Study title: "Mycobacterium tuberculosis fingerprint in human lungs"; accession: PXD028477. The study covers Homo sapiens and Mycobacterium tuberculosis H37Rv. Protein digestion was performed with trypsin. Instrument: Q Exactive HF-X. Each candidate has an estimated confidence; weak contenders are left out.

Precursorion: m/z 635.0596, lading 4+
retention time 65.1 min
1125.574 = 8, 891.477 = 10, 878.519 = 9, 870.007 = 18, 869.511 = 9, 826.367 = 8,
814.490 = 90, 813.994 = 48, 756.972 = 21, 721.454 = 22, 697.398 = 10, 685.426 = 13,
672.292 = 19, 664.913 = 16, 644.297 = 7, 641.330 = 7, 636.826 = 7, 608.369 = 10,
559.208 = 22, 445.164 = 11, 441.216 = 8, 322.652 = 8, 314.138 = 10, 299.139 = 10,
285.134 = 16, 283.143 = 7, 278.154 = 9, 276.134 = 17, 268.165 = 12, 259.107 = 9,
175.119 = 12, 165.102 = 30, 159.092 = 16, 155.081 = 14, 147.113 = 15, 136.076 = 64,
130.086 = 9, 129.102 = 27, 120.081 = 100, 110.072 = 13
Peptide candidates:
1. FHC[+57.0215]NIPGLYYFAYHITVYMK - almost certain
Mass error: +0.8 ppm
Share of listed intensity explained: 50%
Bonds covered: 12 of 19
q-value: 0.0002
Protein: Adiponectin (ADIPOQ, Q15848)
Protein positions: 150-169
Order not fixed by the main ion series: F1-H2, P6-G7, L8-Y10, A12-Y13, H14-I15, T16-V17
Annotation:
* 110.07 = Imm-H
* 120.08 = Imm-F
* 129.10 = y1-H2O+
* 130.09 = y1-NH3+
* 136.08 = Imm-Y
* 147.11 = y1+
* 155.08 = PG internal
* 268.17 = IPG internal
* 278.15 = y2+
* 285.13 = b2+
* 441.22 = y3+
* 445.16 = b3+
* 559.21 = b4+
* 636.83 = y10++
* 641.33 = y5+
* 644.30 = a5+
* 672.29 = b5+
* 826.37 = b7+
* 891.48 = y7+
* 1125.57 = y9+